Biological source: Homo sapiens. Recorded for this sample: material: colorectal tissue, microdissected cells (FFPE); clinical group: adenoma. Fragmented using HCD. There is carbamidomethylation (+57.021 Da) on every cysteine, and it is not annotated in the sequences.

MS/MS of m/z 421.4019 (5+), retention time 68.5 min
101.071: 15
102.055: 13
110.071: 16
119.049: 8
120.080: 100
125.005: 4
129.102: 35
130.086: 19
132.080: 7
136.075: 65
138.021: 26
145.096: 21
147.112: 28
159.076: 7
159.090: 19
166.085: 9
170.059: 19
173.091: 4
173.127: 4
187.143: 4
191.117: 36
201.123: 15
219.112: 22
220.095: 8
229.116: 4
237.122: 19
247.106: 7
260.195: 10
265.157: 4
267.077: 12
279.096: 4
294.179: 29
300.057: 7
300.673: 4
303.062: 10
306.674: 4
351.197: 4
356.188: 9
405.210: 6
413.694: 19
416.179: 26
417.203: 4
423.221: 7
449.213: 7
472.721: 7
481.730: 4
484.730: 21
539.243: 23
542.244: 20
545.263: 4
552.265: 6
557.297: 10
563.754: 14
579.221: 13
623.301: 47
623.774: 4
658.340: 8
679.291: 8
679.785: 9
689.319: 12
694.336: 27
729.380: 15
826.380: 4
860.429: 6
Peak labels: 101.07 imm. Q | 102.06 imm. E | 110.07 imm. H | 120.08 imm. F | 129.10 y1-H2O | 130.09 y1-NH3 | 136.08 imm. Y | 145.10 a2 | 147.11 y1 | 173.09 b2 | 201.12 DL-CO internal | 229.12 DL internal | 279.10 YD internal | 294.18 y2 | 356.19 b7-H2O^2 | 405.21 y3-H2O | 413.69 y6^2 | 416.18 y10^3 | 423.22 y3 | 449.21 y7^2 | 484.73 y8^2 | 542.24 y9^2 | 545.26 b5 | 552.27 y4 | 623.77 y10^2 | 658.34 b6 | 679.29 y11-NH3^2 | 689.32 y5 | 729.38 b7 | 826.38 y6
Match: TATRDLAQYDAAHHEEFK
Match confidence: 99%
Modifications: none
Monoisotopic mass: 2101.9817 Da
Precursor error: -4.1 ppm
Explained intensity: 57%
Cleavages seen: 14 of 17
Source protein: Nucleobindin-1 (NUCB1, Q02818)
Measured neutral mass: 2101.973 Da
Stretches of unproven order: T1-A2, T3-D5